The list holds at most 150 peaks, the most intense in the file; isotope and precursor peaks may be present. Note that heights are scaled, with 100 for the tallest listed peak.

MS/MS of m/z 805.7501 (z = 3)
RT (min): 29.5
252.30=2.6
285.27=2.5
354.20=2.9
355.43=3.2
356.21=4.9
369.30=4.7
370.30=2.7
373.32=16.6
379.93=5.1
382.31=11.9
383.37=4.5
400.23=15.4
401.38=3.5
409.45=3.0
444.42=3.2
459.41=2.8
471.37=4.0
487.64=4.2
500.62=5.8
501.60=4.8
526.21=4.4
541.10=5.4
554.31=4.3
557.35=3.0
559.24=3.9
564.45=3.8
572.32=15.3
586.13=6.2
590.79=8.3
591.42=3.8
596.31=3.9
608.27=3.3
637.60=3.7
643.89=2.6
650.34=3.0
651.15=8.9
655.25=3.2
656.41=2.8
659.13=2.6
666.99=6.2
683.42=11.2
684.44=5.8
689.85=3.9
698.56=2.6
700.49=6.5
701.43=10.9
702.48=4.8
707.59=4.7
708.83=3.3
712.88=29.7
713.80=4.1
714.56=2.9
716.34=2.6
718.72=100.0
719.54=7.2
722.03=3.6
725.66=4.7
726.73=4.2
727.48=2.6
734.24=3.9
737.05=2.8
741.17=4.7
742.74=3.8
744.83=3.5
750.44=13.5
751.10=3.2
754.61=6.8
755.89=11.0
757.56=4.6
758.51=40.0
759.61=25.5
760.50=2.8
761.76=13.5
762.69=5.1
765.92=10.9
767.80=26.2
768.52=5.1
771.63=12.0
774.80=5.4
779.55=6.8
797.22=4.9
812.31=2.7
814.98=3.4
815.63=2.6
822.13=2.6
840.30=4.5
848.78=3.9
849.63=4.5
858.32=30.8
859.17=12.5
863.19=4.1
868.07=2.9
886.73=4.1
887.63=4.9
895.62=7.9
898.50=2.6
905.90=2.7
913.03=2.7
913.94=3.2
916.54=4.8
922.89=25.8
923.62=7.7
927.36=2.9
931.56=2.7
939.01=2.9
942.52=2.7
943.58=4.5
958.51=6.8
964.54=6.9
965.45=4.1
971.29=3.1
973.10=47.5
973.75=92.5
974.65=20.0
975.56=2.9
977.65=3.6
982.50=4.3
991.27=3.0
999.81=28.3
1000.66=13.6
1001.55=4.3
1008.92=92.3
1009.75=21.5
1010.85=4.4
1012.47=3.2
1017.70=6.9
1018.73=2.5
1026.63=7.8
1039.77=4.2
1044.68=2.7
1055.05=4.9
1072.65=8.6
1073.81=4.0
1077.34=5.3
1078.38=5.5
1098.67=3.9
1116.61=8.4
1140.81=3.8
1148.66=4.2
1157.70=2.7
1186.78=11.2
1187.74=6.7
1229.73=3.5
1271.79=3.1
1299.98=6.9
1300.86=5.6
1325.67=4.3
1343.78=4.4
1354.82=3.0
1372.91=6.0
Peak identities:
| m/z | ion |
|---|---|
| 373.32 | y3 |
| 382.31 | b3-H2O |
| 400.23 | b3 |
| 401.38 | b3 isotope |
| 572.32 | b5 |
| 683.42 | y6-H2O or b6-H2O |
| 701.43 | y6 |
| 702.48 | y6 isotope |
| 718.72 | y20 3+ |
| 750.44 | y14 2+ |
| 758.51 | y7 |
| 759.61 | y7 isotope |
| 767.80 | y21 3+ |
| 858.32 | y16 2+ or b16 2+ |
| 916.54 | b8 |
| 922.89 | y17 2+ or b17 2+ |
| 973.10 | y18 2+ |
| 973.75 | y9 |
| 974.65 | y9 isotope |
| 999.81 | y19-H2O 2+ |
| 1008.92 | y19 2+ |
| 1072.65 | y10 |
| 1073.81 | y10 isotope |
| 1116.61 | b10 |
| 1186.78 | y11 |
| 1187.74 | y11 isotope |
| 1229.73 | b11 |
| 1343.78 | b12 |
Hits:
* DFHATESQTVLNVSKGEAKPTR (confidence 99%)
Theoretical neutral mass: 2414.2190 Da
Error: +3.9 ppm
Explained intensity: 53%
Cleavages seen: 13 of 21
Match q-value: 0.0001
Source protein: GRAM domain-containing protein 2B (GRAMD2B, Q96HH9)
Residues: 283-304
Protein's organism: Homo sapiens
Measured neutral mass: 2414.228 Da
Stretches of unproven order: E6-Q8, T9-V10, S14-K15, E17-K19, P20-R22

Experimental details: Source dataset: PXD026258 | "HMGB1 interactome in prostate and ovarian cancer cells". The biological material was derived from Homo sapiens. Sample details: material: cancer cells. Proteins were cut into peptides with trypsin. Run on LTQ Orbitrap Velos, fragmented with CID. Fragment masses are of low resolution, good to about 0.5 m/z.